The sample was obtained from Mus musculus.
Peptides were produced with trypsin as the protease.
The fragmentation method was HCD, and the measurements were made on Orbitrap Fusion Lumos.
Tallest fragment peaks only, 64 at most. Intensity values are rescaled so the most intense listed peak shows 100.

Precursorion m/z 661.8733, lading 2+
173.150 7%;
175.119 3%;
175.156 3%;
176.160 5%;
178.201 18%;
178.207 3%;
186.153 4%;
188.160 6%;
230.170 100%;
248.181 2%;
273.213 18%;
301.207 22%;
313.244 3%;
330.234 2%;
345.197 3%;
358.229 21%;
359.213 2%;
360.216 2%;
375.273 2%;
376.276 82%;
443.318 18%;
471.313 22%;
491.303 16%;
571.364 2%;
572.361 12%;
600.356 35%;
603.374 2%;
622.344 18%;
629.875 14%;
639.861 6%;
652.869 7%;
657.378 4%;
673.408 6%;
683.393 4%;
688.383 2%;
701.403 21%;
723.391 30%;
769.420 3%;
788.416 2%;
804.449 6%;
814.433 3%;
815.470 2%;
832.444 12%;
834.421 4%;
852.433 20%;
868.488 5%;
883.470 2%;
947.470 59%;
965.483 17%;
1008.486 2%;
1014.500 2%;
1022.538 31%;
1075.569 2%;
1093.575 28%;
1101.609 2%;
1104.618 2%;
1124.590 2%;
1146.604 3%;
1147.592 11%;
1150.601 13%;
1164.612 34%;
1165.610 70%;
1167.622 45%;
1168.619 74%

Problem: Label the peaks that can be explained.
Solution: 376.276 y1 | 491.303 y2 | 622.344 y3 | 723.391 y4 | 852.433 y5 | 1022.538 y7 | 301.207 b1 | 358.229 b2 | 471.313 b3 | 600.356 b4 | 701.403 b5 | 832.444 b6 | 947.470 b7 | 834.421 y5-H2O | 683.393 b5-H2O | 814.433 b6-H2O | 273.213 a1 | 330.234 a2 | 443.318 a3 | 572.361 a4 | 673.408 a5 | 804.449 a6 | 652.869 precursor-H2O^2+ | 230.170 whole tag

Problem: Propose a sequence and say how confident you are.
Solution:
1. (tmt)-AGLETMDK(tmt)	0.99

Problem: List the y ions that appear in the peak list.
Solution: y1, y2, y3, y4, y5 and y7.

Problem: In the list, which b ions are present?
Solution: b1, b2, b3, b4, b5, b6 and b7.

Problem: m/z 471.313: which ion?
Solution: It is b3 at m/z 471.313: the first 3 residues (AGL), charge 1+.